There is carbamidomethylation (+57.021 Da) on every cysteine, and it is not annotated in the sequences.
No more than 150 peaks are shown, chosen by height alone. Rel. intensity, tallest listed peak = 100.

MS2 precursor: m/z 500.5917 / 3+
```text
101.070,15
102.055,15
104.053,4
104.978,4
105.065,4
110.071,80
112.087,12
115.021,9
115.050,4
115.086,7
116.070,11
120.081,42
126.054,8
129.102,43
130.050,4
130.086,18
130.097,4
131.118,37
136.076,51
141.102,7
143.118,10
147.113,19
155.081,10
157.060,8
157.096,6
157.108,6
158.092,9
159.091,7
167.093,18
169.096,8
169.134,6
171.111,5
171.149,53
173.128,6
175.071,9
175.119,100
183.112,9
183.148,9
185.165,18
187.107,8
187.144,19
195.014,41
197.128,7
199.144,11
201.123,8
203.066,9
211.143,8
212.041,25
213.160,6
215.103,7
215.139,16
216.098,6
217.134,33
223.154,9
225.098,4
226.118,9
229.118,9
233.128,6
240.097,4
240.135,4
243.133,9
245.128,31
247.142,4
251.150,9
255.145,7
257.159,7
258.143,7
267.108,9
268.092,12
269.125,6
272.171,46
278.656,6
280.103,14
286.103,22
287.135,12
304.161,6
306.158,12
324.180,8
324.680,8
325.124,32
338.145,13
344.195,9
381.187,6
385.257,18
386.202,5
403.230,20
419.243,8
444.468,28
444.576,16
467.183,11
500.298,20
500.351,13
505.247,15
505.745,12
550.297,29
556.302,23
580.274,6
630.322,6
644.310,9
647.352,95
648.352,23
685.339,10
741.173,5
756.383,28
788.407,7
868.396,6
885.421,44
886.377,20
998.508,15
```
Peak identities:
mz,ion
175.119,y1 +R
306.158,y2 +M
419.243,y3 +I
556.302,y4 +H
278.656,y4²⁺
685.339,y5 +E
756.383,y6 +A
885.421,y7 +E
998.508,y8 +I
199.144,b2 +VV
157.108,y1-H2O
158.092,y1-NH3
868.396,y7-NH3
171.149,a2
338.145,internal AEH
102.055,Imm-E
104.053,Imm-M
110.071,Imm-H
112.087,Imm-R-NH3
Candidate: VVDSTIEAEHIMR
Posterior probability: 0.99
PTMs: none | Chemical formula: C63H106N18O22S | Theoretical neutral mass: 1498.7450 Da | Error: +5.5 ppm | Explained intensity: 26% | Cleavages seen: 9 of 12 | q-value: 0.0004 | Taxon: Clonorchis sinensis | Precursor neutral mass: 1498.753 Da | Order not shown by the fragments: D3-T5

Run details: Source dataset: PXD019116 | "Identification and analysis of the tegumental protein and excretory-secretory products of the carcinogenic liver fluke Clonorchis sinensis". The study covers Rattus norvegicus and Clonorchis sinensis. Proteins in urea lysis buffer were acetone precipitated, reduced, alkylated and trypsin digested, then desalted on Strata X SPE. NanoLC (EASY-nLC 1000, C18) coupled to an LTQ Orbitrap Elite, data-dependent top-20 HCD. The sample: time: adult stage. The peptides result from digestion with trypsin. Acquired on LTQ Orbitrap Elite.